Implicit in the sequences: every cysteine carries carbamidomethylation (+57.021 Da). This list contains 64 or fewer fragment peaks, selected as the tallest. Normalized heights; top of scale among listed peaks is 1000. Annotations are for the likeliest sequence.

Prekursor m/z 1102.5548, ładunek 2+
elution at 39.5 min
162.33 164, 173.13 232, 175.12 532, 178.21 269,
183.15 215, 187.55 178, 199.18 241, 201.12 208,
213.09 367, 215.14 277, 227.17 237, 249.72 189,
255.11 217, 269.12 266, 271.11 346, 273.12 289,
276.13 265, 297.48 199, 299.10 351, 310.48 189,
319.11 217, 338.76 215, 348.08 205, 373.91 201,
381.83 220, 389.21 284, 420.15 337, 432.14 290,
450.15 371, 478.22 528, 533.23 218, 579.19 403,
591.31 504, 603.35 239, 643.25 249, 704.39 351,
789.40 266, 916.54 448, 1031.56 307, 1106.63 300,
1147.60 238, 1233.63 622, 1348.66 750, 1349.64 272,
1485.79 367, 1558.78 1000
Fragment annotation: 175.12 y1, 199.18 a2, 227.17 b2, 273.12 y2-NH3, 319.11 int. GNM[+15.9949], 420.15 int. TGNM[+15.9949], 478.22 y4, 591.31 y5, 643.25 int. PIDSDD, 704.39 y6, 916.54 y8, 1031.56 y9, 1233.63 y11, 1348.66 y12, 1558.78 y14
Call: IITGNM[+15.9949]PIDSDDIVIISTDR (secure)
Chemical formula: C93H158N24O35S
Calculated monoisotopic mass: 2203.1042 Da
Mass error: -4.2 ppm
Matched intensity: 45%
Backbone bonds with an ion: 10 of 19
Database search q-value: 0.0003
Source protein: Diacylglycerol kinase, catalytic region (Fjoh_1862, A5FIS1)
Order not shown by the fragments: T3-M6, P7-I8, S10-D11, I13-V14, S17-D19

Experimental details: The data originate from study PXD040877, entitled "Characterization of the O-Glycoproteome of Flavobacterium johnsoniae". The sample material stems from Flavobacterium johnsoniae UW101. Sample conditions: strain: UW101; material: soluble fraction; extract: SDS-PAGE gel bands, trypsin digest. The protease here was trypsin. Instrument = Orbitrap Fusion Lumos.